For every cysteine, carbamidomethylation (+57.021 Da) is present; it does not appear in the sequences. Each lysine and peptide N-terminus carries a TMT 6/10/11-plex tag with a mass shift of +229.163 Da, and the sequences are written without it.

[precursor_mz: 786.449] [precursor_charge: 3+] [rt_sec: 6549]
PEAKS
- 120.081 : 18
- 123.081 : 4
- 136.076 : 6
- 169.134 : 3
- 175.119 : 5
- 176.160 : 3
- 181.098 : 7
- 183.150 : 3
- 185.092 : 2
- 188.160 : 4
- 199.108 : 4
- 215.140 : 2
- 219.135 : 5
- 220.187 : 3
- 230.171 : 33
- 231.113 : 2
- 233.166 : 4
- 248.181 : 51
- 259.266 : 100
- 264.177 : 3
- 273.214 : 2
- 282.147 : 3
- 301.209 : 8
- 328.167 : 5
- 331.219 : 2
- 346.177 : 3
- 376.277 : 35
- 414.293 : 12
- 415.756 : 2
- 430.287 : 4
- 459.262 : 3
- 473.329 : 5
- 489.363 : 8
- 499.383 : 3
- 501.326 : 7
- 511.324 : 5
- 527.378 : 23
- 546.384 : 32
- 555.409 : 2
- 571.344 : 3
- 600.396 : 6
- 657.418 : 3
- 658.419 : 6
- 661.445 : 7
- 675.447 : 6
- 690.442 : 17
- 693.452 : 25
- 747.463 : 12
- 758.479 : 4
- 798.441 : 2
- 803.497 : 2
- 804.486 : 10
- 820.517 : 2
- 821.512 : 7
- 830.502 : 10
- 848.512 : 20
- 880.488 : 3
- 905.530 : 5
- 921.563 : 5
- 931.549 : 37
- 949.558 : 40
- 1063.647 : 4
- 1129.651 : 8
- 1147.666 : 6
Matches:
1. AILYGTTPTFLEQFGLK (prob. 90%)
Modifications: only the fixed ones
Elemental formula: C107[13C]8H179N21[15N]2O29
Calculated monoisotopic mass: 2356.3448 Da
Explained intensity: 61%
Bonds covered: 14 of 16
Precursor neutral mass: 2356.325 Da
Fragment assignments: imm F at 120.081; imm Y at 136.076; int. TP-H2O at 181.098; int. TP at 199.108; whole tag at 230.171; a1 at 273.214; b1 at 301.209; int. PTF-H2O at 328.167; int. PTF at 346.177; y1 at 376.277; b2 at 414.293; int. PTFL at 459.262; y2 at 489.363; a3 at 499.383; b3 at 527.378; y3 at 546.384; y4-H2O at 675.447; b4 at 690.442; y4 at 693.452; b5 at 747.463; y5-NH3 at 804.486; a6 at 820.517; y5 at 821.512; b6-H2O at 830.502; b6 at 848.512; a7 at 921.563; b7-H2O at 931.549; b7 at 949.558; y7 at 1063.647; b9-H2O at 1129.651; b9 at 1147.666

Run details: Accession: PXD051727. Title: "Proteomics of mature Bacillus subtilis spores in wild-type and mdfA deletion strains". The sample was taken from Bacillus subtilis PY79. Sample conditions: strain: PY79; material: mature spores; extract: high pH reversed-phase peptide fraction; fraction: 8. Protease used: trypsin. MS used: Orbitrap Fusion.